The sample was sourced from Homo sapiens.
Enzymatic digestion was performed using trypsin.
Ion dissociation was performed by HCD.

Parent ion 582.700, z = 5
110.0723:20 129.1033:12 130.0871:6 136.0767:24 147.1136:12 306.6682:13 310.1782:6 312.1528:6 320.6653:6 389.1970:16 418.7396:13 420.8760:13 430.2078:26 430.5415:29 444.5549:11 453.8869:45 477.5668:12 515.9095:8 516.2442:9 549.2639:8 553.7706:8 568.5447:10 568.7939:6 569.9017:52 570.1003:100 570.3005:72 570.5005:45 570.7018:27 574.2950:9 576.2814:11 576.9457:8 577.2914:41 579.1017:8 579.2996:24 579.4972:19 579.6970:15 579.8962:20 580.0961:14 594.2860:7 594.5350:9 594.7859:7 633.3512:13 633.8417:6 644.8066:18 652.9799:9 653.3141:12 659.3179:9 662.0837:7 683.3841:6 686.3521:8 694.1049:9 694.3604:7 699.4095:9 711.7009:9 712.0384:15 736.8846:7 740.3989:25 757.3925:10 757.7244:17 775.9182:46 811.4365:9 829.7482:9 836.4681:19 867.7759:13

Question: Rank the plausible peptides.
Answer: HKNPYHNLM[Oxidation]HAADVTQTVHYLLYK (near certain)

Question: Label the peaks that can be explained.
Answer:
- imm. H, 110.0723
- y1-H2O, 129.1033
- y1-NH3, 130.0871
- imm. Y, 136.0767
- y1, 147.1136
- y2, 310.1782
- b5-NH3++, 312.1528
- b5++, 320.6653
- b6++, 389.1970
- y6++, 418.7396
- b10+++, 430.2078
- b10+++ isotope, 430.5415
- b11+++, 453.8869
- b12+++, 477.5668
- b13+++, 515.9095
- b13+++ isotope, 516.2442
- parent-CH4SO^5, 569.9017
- parent-CH4SO^5 isotope, 570.1003
- parent-CH4SO^5 2nd isotope, 570.3005
- parent-CH4SO^5 3rd isotope, 570.5005
- b9++, 576.2814
- parent-H2O^5, 579.1017
- parent-NH3^5, 579.2996
- parent-NH3^5 isotope, 579.4972
- parent-NH3^5 2nd isotope, 579.6970
- parent-NH3^5 3rd isotope, 579.8962
- y10++, 633.3512
- b10++, 644.8066
- y5, 699.4095
- y18+++, 711.7009
- y18+++ isotope, 712.0384
- y12++, 740.3989
- y19+++, 757.3925
- y19+++ isotope, 757.7244
- y13++, 775.9182
- y14++, 811.4365
- b21+++, 829.7482
- y6, 836.4681

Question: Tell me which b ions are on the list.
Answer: b5, b6, b9, b10, b11, b12, b13 and b21.

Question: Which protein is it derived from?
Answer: Dual specificity calcium/calmodulin-dependent 3',5'-cyclic nucleotide phosphodiesterase 1C (PDE1C, Q14123), residues 223 to 246.